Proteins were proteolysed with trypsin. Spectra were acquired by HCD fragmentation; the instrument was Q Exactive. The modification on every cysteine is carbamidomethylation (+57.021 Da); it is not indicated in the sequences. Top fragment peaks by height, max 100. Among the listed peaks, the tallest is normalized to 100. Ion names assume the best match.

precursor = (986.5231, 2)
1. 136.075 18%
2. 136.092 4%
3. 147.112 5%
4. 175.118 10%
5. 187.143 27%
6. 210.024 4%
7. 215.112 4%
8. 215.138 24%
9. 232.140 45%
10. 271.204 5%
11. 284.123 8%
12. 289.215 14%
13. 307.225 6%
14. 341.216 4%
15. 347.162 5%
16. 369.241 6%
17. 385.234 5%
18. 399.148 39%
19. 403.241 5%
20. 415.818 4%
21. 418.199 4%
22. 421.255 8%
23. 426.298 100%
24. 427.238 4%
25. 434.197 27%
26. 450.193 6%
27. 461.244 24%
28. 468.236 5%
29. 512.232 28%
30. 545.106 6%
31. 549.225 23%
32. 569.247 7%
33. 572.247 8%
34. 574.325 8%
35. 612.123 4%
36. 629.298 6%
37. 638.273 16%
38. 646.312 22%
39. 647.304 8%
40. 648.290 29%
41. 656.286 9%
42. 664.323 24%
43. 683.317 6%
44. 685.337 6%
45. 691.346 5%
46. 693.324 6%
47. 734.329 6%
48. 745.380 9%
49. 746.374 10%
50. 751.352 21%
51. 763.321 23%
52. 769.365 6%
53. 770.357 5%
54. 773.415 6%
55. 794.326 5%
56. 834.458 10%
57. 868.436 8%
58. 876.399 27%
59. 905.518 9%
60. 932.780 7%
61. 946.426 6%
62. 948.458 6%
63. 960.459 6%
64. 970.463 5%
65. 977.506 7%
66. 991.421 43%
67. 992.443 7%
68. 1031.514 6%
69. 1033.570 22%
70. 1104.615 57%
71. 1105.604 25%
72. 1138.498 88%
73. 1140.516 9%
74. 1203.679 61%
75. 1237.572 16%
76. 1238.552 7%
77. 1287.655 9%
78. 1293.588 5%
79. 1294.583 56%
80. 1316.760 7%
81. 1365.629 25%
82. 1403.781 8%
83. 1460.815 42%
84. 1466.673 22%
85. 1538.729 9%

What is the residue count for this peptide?
It contains 20 residues.

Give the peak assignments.
175.118 is y1, 232.140 is y2, 461.244 is y5, 574.325 is y6, 905.518 is y9, 1033.570 is y10, 1104.615 is y11, 1203.679 is y12, 1316.760 is y13, 1403.781 is y14, 1460.815 is y15, 284.123 is b3, 399.148 is b4, 512.232 is b5, 569.247 is b6, 656.286 is b7, 769.365 is b8, 868.436 is b9, 215.112 is y2-NH3, 638.273 is b7-H2O, 751.352 is b8-H2O, 977.506 is prec-H2O(2+)

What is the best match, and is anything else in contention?
DPADLGSIVAQAFLIAASGR
Conf.: 99%
Competing matches: n/a

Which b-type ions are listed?
b3, b4, b5, b6, b7, b8 and b9.